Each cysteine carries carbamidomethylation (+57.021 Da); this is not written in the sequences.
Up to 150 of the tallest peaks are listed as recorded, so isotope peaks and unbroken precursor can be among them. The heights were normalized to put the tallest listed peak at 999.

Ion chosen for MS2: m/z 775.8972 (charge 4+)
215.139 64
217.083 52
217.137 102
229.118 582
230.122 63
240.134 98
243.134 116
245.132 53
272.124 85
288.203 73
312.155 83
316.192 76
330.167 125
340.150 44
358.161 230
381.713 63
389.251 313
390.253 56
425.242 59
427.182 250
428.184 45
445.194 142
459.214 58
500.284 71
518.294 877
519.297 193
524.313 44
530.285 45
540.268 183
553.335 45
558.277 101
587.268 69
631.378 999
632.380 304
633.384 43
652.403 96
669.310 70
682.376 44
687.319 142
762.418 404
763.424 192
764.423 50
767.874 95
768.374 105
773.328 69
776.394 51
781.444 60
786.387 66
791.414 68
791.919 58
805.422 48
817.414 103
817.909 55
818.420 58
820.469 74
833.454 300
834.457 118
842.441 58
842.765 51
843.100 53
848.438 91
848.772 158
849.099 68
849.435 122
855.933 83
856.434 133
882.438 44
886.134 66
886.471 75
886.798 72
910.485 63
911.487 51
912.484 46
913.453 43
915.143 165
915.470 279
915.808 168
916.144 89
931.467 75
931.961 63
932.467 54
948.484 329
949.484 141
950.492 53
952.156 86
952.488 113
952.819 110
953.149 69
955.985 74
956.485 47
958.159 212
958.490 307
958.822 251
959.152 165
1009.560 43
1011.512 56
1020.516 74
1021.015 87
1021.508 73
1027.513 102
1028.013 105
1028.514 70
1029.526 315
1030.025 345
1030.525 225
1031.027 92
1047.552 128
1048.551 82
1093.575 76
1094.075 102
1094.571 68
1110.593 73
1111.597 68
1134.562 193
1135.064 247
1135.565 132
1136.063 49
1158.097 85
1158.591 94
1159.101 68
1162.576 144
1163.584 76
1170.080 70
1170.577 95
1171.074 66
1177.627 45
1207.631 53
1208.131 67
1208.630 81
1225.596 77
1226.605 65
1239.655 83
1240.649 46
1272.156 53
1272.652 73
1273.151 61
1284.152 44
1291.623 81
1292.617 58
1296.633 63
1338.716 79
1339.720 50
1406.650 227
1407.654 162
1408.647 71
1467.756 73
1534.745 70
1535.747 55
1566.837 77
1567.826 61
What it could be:
* DLESIEVEKPVVEVKDEDVDAMLETLR | very strong, 99%
Modifications: none
Molecular formula: C133H222N32O50S
Calculated mass: 3099.5533 Da
Matched intensity: 86%
Cleavages seen: 23 of 26
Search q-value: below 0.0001
Protein: Trigger factor (tig, Q7N0L2)
Position in protein: 119-145
Order taken from the database: D1-L2, P10-V11, L26-R27
Peak annotations: 631.378 -> y5; 518.294 -> y4; 229.118 -> b2; 762.418 -> y6; 1030.025 -> y18++ M+1; 948.484 -> y8; 1029.526 -> y18++; 389.251 -> y3; 958.490 -> y25+++ M+1; 632.380 -> y5 M+1; 833.454 -> y7; 915.470 -> y24+++ M+1; 958.822 -> y25+++ M+2; 427.182 -> b4-H2O; 1135.064 -> b20++ M+1; 358.161 -> b3; 1406.650 -> y12; 1030.525 -> y18++ M+2; 958.159 -> y25+++; 1134.562 -> b20++; 519.297 -> y4 M+1; 763.424 -> y6 M+1; 540.268 -> b5-H2O; 915.808 -> y24+++ M+2; 915.143 -> y24+++; 959.152 -> y25+++ M+3; 1407.654 -> y12 M+1; 848.772 -> y22+++ M+1; 1162.576 -> y10; 687.319 -> b6; 445.194 -> b4; 949.484 -> y8 M+1; 1135.565 -> b20++ M+2; 1047.552 -> y9; 330.167 -> a3; 849.435 -> y22+++ M+3; 834.457 -> y7 M+1; 243.134 -> int(LE); 768.374 -> b7-H2O; 1028.013 -> b18++ M+1; 817.414 -> y14++; 1094.075 -> y19++ M+1; 1027.513 -> b18++; 217.137 -> int(ML-CO); 558.277 -> b5; 652.403 -> int(PVVEVK); 1170.577 -> b21++ M+1; 767.874 -> y13++; 1158.591 -> y20++ M+1; 1031.027 -> y18++ M+3; 848.438 -> y22+++; 916.144 -> y24+++ M+3; 1021.015 -> y18-H2O++ M+1; 1158.097 -> y20++; 1239.655 -> b11; 1048.551 -> y9 M+1; 1291.623 -> y11; 1208.630 -> y21++ M+2; 1338.716 -> b12; 1566.837 -> b14; 316.192 -> y5++; 1093.575 -> y19++; 1163.584 -> y10 M+1; 886.471 -> y23+++ M+1; 931.467 -> y16++; 1020.516 -> y18-H2O++; 1467.756 -> b13; 288.203 -> y2; 1021.508 -> y18-H2O++ M+2; 1272.652 -> y22++ M+1; 886.798 -> y23+++ M+2; 1408.647 -> y12 M+2; 500.284 -> y4-H2O; 1028.514 -> b18++ M+2; 1534.745 -> y13; 669.310 -> b6-H2O; 1170.080 -> b21++; 1094.571 -> y19++ M+2; 849.099 -> y22+++ M+2; 1159.101 -> y20++ M+2; 1208.131 -> y21++ M+1; 786.387 -> b7; 1171.074 -> b21++ M+2; 886.134 -> y23+++; 215.139 -> int(TL); 230.122 -> b2 M+1; 931.961 -> y16++ M+1; 381.713 -> y6++; 1567.826 -> b14 M+1; 1273.151 -> y22++ M+2; 425.242 -> int(PVVE); 1292.617 -> y11 M+1; 818.420 -> y14++ M+2; 459.214 -> int(ESIE); 390.253 -> y3 M+1; 817.909 -> y14++ M+1; 1535.747 -> y13 M+1; 932.467 -> y16++ M+2; 1272.156 -> y22++; 1207.631 -> y21++; 245.132 -> int(ML); 950.492 -> y8 M+2; 217.083 -> int(ES); 1339.720 -> b12 M+1; 764.423 -> y6 M+2; 1136.063 -> b20++ M+3; 805.422 -> y21+++; 1240.649 -> b11 M+1; 428.184 -> b4-H2O M+1; 530.285 -> a5; 340.150 -> b3-H2O; 524.313 -> int(PVVEV); 633.384 -> y5 M+2

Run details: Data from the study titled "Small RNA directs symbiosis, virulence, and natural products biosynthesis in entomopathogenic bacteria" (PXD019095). The sample analysed here came from Photorhabdus laumondii. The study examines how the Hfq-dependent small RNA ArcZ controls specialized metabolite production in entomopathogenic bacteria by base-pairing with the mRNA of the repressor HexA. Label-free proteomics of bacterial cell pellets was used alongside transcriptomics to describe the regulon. Proteolysis: trypsin. Instrument | Q Exactive.